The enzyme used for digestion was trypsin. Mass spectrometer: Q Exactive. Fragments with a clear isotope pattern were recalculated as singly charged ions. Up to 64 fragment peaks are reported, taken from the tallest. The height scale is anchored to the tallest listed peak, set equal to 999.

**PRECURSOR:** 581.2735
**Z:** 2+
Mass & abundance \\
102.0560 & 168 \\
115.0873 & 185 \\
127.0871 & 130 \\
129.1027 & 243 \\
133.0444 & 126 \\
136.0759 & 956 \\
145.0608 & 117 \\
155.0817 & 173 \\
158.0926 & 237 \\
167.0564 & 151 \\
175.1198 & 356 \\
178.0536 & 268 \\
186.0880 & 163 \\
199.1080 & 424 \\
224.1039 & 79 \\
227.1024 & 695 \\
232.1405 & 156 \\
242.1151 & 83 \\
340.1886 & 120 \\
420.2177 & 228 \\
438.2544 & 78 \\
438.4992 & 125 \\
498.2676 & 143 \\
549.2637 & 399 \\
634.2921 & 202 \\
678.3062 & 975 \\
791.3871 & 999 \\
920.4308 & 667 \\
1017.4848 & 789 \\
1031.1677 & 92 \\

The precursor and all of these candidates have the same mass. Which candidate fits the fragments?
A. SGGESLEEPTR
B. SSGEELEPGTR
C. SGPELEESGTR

C
The b and y ion matches total 3 for A, 1 for B and 9 for C.

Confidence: near certain, 99%
Annotated peaks: 791.3871 -> y7, 678.3062 -> y6, 1017.4848 -> y9, 227.1024 -> int(PE), 920.4308 -> y8, 199.1080 -> int(PE-CO), 549.2637 -> y5, 175.1198 -> y1, 158.0926 -> y1-NH3, 420.2177 -> y4, 155.0817 -> int(GP), 102.0560 -> imm E, 127.0871 -> int(GP-CO), 340.1886 -> int(PEL), 145.0608 -> b2, 242.1151 -> b3, 224.1039 -> b3-H2O